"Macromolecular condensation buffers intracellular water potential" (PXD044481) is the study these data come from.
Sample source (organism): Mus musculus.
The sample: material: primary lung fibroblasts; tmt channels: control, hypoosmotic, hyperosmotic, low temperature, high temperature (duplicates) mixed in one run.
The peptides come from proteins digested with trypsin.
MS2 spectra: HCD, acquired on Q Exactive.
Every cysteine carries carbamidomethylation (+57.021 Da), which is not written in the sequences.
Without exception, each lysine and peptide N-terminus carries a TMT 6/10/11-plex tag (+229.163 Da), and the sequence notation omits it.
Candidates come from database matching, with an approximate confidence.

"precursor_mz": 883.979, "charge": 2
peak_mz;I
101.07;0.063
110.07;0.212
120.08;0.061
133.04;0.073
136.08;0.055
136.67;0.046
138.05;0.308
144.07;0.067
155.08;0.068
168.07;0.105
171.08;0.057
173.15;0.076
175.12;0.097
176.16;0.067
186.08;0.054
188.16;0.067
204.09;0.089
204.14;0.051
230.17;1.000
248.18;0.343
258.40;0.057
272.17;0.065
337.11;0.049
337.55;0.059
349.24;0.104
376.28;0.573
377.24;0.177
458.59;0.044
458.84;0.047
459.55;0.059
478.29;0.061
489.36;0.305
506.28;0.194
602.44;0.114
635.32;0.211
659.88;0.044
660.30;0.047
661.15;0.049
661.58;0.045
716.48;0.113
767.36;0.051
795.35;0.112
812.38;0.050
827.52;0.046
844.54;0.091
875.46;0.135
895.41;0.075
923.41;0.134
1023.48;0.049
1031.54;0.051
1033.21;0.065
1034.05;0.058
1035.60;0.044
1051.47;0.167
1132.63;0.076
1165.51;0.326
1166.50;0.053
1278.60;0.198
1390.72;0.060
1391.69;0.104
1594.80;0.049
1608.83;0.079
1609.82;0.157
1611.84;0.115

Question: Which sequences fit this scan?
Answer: FEECQQNIIK (very high, 99%)

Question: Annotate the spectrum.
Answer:
101.07	Imm-Q
120.08	Imm-F
133.04	Imm-C(cam)
230.17	whole tag
349.24	a1
376.28	y1
377.24	b1
478.29	a2
489.36	y2
506.28	b2
602.44	y3
635.32	b3
716.48	y4
767.36	a4
795.35	b4
827.52	y5-17
844.54	y5
875.46	p-17(2+)
895.41	a5
923.41	b5
1023.48	a6
1051.47	b6
1132.63	y7
1165.51	b7
1278.60	b8
1390.72	y9
1391.69	b9

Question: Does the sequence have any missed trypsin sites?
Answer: No site was missed.

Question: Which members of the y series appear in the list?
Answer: y1, y2, y3, y4, y5, y7 and y9.

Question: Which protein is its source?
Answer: E3 SUMO-protein ligase RanBP2 (Ranbp2, Q9ERU9), residues 2866 to 2875.

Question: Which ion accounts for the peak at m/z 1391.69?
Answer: m/z 1391.69 is labelled b9, which refers to the first 9 residues (FEECQQNII), charge 1+.